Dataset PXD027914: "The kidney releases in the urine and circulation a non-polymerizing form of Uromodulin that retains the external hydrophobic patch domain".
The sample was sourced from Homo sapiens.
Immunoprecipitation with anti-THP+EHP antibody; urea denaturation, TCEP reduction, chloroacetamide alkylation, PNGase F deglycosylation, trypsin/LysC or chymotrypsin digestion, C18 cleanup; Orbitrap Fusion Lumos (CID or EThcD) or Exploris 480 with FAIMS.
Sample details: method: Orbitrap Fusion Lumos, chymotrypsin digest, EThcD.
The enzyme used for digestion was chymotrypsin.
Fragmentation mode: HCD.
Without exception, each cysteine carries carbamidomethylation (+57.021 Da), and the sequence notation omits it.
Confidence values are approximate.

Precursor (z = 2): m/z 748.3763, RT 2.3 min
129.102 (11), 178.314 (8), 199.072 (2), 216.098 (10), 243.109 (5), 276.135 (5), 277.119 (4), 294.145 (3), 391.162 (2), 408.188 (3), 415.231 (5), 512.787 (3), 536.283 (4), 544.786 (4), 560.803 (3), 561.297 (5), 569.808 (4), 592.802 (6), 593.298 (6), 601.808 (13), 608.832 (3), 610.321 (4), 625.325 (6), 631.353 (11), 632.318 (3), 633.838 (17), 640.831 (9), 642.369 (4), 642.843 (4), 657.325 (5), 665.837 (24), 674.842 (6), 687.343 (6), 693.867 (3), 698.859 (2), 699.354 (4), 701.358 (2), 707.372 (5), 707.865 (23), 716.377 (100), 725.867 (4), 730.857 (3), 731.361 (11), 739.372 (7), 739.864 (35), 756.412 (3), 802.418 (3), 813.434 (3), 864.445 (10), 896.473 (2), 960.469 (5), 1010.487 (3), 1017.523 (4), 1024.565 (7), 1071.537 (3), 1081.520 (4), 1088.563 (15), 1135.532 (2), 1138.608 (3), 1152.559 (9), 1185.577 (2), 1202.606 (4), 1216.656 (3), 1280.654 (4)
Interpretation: SQKAARNGM[Oxidation]KNQF
Conf.: 99%
Other candidates: none close
Chemical formula: C61H102N22O20S
Calculated monoisotopic mass: 1494.7361 Da
Cleavages seen: 11 of 12
From protein: Glypican-3 (GPC3, P51654)
Ions assigned:
mz,ion
199.072,b2-NH3
216.098,b2
243.109,internal NQ
276.135,y2-H2O
277.119,y2-NH3
294.145,y2
391.162,y3-NH3
408.188,y3
415.231,b4
536.283,y4
544.786,b10++
592.802,b11-H2O++
593.298,b11-NH3++
601.808,b11++
608.832,y11-CH4SO++
632.318,y11-NH3++
640.831,y11++
642.369,b6
657.325,b12-NH3++
665.837,b12++
716.377,p-CH4SO++
739.372,p-H2O++
739.864,p-NH3++
756.412,b7
813.434,b8
896.473,b9-CH4SO
960.469,b9
1010.487,y8
1017.523,y9-CH4SO
1024.565,b10-CH4SO
1071.537,b10-NH3
1081.520,y9
1088.563,b10
1135.532,y10-NH3
1138.608,b11-CH4SO
1152.559,y10
1185.577,b11-NH3
1202.606,b11
1216.656,y11-CH4SO
1280.654,y11